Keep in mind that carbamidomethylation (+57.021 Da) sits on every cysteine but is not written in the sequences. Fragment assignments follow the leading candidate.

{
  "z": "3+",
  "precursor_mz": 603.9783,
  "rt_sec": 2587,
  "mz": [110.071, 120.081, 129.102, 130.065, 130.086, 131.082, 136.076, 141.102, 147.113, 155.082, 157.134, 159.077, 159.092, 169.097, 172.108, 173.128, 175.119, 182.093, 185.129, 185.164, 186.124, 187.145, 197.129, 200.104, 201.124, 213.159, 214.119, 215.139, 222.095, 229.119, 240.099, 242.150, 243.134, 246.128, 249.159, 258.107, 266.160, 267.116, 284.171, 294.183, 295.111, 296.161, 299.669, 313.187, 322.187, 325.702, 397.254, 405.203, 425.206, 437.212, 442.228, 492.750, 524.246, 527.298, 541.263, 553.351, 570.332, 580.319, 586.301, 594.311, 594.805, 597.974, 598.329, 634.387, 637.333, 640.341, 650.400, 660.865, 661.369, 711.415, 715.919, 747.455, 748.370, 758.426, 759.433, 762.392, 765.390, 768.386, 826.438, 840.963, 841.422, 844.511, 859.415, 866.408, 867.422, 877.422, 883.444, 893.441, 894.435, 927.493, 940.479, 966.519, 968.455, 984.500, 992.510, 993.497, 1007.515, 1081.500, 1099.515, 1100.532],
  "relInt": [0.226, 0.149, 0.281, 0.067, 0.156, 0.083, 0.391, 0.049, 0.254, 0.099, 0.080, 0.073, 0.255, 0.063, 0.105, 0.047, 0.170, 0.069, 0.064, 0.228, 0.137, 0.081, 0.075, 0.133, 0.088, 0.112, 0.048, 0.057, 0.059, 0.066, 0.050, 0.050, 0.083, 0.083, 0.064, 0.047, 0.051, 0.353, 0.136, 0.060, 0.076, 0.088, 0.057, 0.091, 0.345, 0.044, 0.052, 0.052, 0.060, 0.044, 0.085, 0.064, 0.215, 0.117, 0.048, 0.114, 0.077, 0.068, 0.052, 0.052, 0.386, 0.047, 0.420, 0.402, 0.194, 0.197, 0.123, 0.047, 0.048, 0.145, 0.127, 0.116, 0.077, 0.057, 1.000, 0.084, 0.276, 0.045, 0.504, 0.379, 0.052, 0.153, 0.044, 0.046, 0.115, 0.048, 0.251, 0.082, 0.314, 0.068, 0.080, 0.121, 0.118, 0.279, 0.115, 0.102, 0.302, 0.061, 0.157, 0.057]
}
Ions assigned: 147.11 y1, 284.17 y2, 397.25 y3, 640.34 y5, 883.44 y7, 442.23 y7++, 1099.52 y9, 527.30 b4, 598.33 b5, 299.67 b5++, 711.42 b6, 826.44 b7, 927.49 b8, 984.50 b9, 492.75 b9++, 129.10 y1-H2O, 130.09 y1-NH3, 266.16 y2-H2O, 866.41 y7-NH3, 1081.50 y9-H2O, 541.26 y9-H2O++, 580.32 b5-H2O, 405.20 b7-NH3++, 570.33 a5, 597.97 parent-H2O+++, 313.19 int. LQA, 110.07 immonium H, 159.09 immonium W
Suggested sequence: Q[+0.9840]RLQALDTGWNELHK 65%; alternatively QRLQ[+0.9840]ALDTGWNELHK 30%
Precursor neutral mass: 1808.913 Da

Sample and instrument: The study covers Homo sapiens and Mus musculus. Sample details: strain: C57BL/6; material: cerebellum; genotype: wild type; extract: whole tissue lysate (8 M urea); method: Orbitrap Exploris 480. Proteins were digested with trypsin. The method of fragmentation was HCD.